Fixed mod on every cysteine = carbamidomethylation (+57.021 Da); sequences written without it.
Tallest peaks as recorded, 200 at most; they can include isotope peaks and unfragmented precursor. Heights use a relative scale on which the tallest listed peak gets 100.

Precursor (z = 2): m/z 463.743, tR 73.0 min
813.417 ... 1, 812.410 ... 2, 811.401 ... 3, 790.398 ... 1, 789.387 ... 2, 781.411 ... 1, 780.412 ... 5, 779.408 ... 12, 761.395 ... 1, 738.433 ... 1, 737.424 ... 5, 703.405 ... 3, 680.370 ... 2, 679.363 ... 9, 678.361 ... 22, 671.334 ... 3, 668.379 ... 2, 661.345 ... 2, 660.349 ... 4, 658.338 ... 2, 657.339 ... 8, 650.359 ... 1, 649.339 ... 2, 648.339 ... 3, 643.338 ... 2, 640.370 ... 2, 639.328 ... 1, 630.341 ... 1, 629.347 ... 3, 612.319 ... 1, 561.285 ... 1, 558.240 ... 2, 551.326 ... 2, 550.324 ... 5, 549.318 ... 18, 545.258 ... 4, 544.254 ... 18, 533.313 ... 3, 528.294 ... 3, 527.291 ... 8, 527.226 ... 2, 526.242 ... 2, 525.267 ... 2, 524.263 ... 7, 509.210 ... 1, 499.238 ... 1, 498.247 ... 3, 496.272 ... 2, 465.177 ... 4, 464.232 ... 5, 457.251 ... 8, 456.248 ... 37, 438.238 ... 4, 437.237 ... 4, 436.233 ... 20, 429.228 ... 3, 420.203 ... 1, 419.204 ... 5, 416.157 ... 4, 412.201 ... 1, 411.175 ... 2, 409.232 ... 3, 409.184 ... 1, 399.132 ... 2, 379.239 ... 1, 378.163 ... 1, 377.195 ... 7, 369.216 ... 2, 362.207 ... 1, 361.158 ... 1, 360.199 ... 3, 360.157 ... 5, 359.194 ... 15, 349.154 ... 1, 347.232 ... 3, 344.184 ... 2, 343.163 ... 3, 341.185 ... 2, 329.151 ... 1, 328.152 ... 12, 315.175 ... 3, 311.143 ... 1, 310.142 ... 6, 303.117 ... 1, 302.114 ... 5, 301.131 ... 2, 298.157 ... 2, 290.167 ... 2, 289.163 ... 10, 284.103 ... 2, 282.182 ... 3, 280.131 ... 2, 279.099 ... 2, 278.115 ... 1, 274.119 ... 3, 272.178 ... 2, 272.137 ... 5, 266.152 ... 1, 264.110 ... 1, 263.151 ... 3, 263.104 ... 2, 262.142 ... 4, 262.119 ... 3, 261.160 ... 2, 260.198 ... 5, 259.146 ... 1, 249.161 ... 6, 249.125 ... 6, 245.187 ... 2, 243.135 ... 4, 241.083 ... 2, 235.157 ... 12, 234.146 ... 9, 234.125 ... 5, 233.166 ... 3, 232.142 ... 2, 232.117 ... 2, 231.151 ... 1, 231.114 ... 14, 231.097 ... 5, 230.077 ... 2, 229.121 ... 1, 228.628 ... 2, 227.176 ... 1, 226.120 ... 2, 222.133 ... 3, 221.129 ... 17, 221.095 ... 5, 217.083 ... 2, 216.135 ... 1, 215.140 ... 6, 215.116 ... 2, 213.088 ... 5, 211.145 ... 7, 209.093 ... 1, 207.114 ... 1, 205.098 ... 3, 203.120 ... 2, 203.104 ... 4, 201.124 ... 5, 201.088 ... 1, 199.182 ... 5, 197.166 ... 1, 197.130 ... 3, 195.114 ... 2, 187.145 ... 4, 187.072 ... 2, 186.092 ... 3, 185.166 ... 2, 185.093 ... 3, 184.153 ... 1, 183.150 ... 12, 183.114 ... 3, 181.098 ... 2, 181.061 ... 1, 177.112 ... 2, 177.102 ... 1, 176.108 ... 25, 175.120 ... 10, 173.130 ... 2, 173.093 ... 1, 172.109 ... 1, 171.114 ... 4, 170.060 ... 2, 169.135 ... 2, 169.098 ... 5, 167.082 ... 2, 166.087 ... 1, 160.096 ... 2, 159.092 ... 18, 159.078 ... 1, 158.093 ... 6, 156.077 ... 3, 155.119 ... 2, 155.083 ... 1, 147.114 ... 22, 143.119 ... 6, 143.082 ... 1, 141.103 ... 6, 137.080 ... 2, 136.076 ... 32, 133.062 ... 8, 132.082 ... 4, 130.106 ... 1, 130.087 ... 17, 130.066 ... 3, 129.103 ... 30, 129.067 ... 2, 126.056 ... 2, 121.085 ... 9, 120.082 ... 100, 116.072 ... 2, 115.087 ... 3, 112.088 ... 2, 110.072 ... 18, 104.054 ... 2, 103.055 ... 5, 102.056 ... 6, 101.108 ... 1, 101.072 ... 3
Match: FTELFGGR (0.99)
Elemental formula: C43H63N11O12
Calculated monoisotopic mass: 925.4658 Da
Intensity explained: 32%
Bonds covered: 7 of 7
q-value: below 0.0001
Protein match: Dolichyl-diphosphooligosaccharide--protein glycosyltransferase subunit STT3 (STT3, Q5ALU8)
Protein's organism: Candida albicans
Measured neutral mass: 925.471 Da
Interpreted peaks:
120.082 → imm(F)
678.361 → y6+
436.233 → y4+
549.318 → y5+
221.129 → a2+
231.114 → b2-H2O+
779.408 → y7+
289.163 → y3+
175.120 → y1+
679.363 → y6+ M+1
121.085 → imm(F) M+1
249.125 → b2+
102.056 → imm(E)
158.093 → y1-NH3+
550.324 → y5+ M+1
419.204 → y4-NH3+
272.137 → y3-NH3+
780.412 → y7+ M+1
360.157 → b3-H2O+
437.237 → y4+ M+1
660.349 → y6-H2O+
262.119 → internal-FGG
222.133 → a2+ M+1
680.370 → y6+ M+2
232.117 → b2-H2O+ M+1
112.088 → imm(R-NH3)
215.116 → y2-NH3+
290.167 → y3+ M+1
344.184 → internal-TEL
232.142 → y2+
551.326 → y5+ M+2
361.158 → b3-H2O+ M+1
420.203 → y4-NH3+ M+1
781.411 → y7+ M+2
761.395 → y7-H2O+

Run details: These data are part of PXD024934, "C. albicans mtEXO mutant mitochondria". The sample was prepared from Candida albicans. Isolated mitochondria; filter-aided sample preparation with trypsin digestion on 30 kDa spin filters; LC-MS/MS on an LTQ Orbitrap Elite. Experimental condition: material: isolated mitochondria; extract: FASP trypsin digest. Proteins were cut into peptides with trypsin. Acquired on LTQ Orbitrap Elite with HCD.